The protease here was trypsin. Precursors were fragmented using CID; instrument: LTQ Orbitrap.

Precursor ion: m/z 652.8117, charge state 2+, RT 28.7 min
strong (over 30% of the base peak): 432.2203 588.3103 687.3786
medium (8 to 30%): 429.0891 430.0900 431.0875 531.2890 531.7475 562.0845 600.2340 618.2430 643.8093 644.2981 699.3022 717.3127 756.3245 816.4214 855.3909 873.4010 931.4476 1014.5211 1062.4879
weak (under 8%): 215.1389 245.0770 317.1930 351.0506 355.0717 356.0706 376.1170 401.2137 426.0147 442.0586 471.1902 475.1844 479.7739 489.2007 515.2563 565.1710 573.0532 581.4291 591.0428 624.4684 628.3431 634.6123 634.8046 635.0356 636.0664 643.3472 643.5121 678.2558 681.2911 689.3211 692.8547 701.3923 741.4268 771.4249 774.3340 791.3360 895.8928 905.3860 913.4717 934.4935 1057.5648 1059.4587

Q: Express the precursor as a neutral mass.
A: 1303.609 Da, where the mass equals 2 times (m/z − 1.00728).

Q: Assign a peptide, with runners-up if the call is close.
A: {"EIMDEVGVDAAR": 0.99}

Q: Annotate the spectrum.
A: a(2) (215.14), internal DE (245.08), y(3) (317.19), internal MDE (376.12), y(4) (432.22), b(4)-H2O (471.19), internal MDEV (475.18), b(4) (489.20), y(5) (531.29), y(10)++ (531.75), y(6) (588.31), b(5)-H2O (600.23), b(5) (618.24), precursor-H2O++ (643.81), precursor-NH3++ (644.30), y(7) (687.38), a(6) (689.32), b(6)-H2O (699.30), b(6) (717.31), b(7)-H2O (756.32), b(7) (774.33), y(8) (816.42), b(8)-H2O (855.39), b(8) (873.40), y(9) (931.45), b(10) (1059.46), y(10) (1062.49)

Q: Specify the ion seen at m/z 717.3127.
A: m/z 717.3127 is assigned as b(6), that is, the first 6 residues (EIMDEV), charge 1+.

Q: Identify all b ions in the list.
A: b4, b5, b6, b7, b8 and b10.

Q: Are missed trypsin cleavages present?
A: The peptide contains none.

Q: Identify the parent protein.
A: Arginine--tRNA ligase (argS, Q932F6), residues 393 to 404.